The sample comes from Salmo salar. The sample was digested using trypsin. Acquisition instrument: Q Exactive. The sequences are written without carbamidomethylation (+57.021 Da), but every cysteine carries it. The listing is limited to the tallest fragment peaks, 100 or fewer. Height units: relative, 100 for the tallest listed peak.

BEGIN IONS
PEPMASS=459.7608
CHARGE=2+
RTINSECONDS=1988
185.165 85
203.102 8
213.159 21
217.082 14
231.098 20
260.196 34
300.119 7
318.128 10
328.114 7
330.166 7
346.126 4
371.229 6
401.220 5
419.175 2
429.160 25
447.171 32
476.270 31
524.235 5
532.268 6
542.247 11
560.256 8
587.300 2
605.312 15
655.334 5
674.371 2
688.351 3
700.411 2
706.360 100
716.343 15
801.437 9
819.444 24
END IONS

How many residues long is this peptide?
The peptide is 8 residues long.

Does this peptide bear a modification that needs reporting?
Nope.

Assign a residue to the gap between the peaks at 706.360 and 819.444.
Gap: 113.084 | Match: leucine or isoleucine (L/I) | Residue mass: 113.084

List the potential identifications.
VLTESEIK, probability 99%

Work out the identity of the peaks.
- a2, 185.17
- internal TE-CO, 203.10
- b2, 213.16
- internal ES, 217.08
- internal TE, 231.10
- y2, 260.20
- internal TES-H2O, 300.12
- internal TES, 318.13
- internal ESE-H2O, 328.11
- internal SEI, 330.17
- internal ESE, 346.13
- y3-H2O, 371.23
- y7-H2O++, 401.22
- internal TESE, 447.17
- y4, 476.27
- y5-H2O, 587.30
- y5, 605.31
- y6-H2O, 688.35
- y6, 706.36
- y7-H2O, 801.44
- y7, 819.44

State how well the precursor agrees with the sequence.
From the calculated m/z, 459.7608, an error of +0.1 ppm follows.